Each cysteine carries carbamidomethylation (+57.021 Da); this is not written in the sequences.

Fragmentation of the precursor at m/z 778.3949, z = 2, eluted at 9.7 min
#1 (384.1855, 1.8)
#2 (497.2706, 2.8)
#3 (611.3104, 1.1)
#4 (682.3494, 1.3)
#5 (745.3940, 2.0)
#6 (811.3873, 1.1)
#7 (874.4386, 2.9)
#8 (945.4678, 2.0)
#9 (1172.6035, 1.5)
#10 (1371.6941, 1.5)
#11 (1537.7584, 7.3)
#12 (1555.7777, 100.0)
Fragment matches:
* 745.3940 = y6
* 874.4386 = y7
* 945.4678 = y8
* 1172.6035 = y10
* 1371.6941 = y12
* 384.1855 = b4
* 497.2706 = b5
* 611.3104 = b6
* 682.3494 = b7
* 811.3873 = b8
* 1555.7777 = prec
Peptide call: PSAQLNAEQNQVTR, probable, 90%
Modifications: none; Calculated monoisotopic mass: 1554.7750 Da; Matched intensity: 94%; Cleavages seen: 6 of 13; Source protein: Uncharacterized protein (Amuc_2133, B2UPR4); Observed mass: 1554.775 Da

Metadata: The origin of the sample is Akkermansia muciniphila ATCC BAA-835. Protease for the digest: trypsin. Acquisition was done on timsTOF Pro.